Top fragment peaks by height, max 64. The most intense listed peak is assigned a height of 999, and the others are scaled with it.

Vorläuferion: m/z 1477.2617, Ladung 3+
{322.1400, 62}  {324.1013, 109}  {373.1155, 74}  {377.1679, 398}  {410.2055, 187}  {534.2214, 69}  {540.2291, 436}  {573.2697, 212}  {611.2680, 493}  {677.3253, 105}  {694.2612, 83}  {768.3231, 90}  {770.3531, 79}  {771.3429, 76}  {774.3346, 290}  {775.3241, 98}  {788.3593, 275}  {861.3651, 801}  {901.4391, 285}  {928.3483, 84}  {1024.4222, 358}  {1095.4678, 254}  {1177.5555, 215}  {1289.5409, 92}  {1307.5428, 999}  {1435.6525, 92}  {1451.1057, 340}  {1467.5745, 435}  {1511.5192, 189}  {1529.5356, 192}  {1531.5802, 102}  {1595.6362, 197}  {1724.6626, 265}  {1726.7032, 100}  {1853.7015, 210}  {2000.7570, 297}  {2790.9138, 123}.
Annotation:
377.17,y3 +DDK
540.23,y4 +Y
611.27,y5 +A
774.33,y6 +Y
861.37,y7 +S
1024.42,y8 +Y
1095.47,y9 +A
1307.54,y11 +PD
1467.57,y12 +C[Carbamidomethyl]
1595.64,y13 +Q
1724.66,y14 +E
1853.70,y15 +E
2000.76,y16 +F
1451.11,y24^2
324.10,b2 +YC[Carbamidomethyl]
1529.54,b13
1289.54,y11-H2O
1511.52,b13-H2O
322.14,internal AYS
373.12,internal C[Carbamidomethyl]PD
410.21,internal PPTN
534.22,internal FEEQ
573.27,internal PPTNY
Match: YC[Carbamidomethyl]C[Carbamidomethyl]TGPNNTAETC[Carbamidomethyl]PPTNYSQIFEEQC[Carbamidomethyl]PDAYSYAYDDK (prob. 90%)
PTMs: carbamidomethylation on C2, carbamidomethylation on C3, carbamidomethylation on C13 and carbamidomethylation on C26; Calculated monoisotopic mass: 4428.7504 Da; Precursor error: +2.9 ppm; Backbone bonds with an ion: 15 of 36; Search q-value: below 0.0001; Residues whose order the peaks leave open: Y1-C2, C3-C13, P14-I21, P27-D28, D35-K37

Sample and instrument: Organism of origin: Glycine max. Sample details: material: leaf; setting: growth chamber, vermiculite; time: 28 days after planting. Enzymatic digestion was performed using trypsin. Source instrument: Q Exactive HF.